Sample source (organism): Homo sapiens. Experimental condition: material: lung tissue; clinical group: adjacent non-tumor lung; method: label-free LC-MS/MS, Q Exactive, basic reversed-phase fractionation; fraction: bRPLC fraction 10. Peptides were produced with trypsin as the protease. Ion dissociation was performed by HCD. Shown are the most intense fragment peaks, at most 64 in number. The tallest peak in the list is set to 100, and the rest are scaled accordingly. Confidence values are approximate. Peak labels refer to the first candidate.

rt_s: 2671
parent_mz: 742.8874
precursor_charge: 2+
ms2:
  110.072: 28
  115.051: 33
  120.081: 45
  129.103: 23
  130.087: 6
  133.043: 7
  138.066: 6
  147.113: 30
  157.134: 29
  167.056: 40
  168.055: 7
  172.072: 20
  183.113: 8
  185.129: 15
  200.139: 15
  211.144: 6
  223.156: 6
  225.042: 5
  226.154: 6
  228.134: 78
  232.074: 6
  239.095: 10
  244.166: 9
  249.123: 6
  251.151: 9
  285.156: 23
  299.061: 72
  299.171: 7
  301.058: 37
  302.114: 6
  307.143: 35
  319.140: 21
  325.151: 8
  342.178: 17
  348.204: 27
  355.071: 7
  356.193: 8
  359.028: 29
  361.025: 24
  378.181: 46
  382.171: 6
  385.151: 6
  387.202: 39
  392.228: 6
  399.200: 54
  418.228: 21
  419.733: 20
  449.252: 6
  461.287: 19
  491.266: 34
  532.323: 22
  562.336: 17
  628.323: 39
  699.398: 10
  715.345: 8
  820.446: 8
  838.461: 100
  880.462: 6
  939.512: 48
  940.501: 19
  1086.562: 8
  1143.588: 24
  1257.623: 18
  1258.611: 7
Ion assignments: y1 at 147.113, y2 at 307.143, y3 at 378.181, y4 at 491.266, y5 at 628.323, y7 at 838.461, y7++ at 419.733, y8 at 939.512, y9 at 1086.562, y10 at 1143.588, y11 at 1257.623, b1 at 115.051, b2 at 228.134, b3 at 342.178, b4 at 399.200, y1-H2O at 129.103, y1-NH3 at 130.087, b3-NH3 at 325.151, b4-NH3 at 382.171, a2 at 200.139, internal IA-CO at 157.134, internal NG at 172.072, internal IA at 185.129, internal PL at 211.144, internal LH-CO at 223.156, internal AC(cam) at 232.074, internal FT at 249.123, internal LH at 251.151, internal LNG at 285.156, internal NGF at 319.140, internal PLH at 348.204, internal TPLH at 449.252, internal PLHI at 461.287, internal PLHIA at 532.323, imm H at 110.072, imm F at 120.081, imm C(cam) at 133.043
Possible sequences:
  (carb)-ALNGFTPLHIAC(cam)K | high
Monoisotopic mass: 1483.7606 Da
Explained intensity: 69%
Observed mass: 1483.760 Da
Stretches of unproven order: P7-L8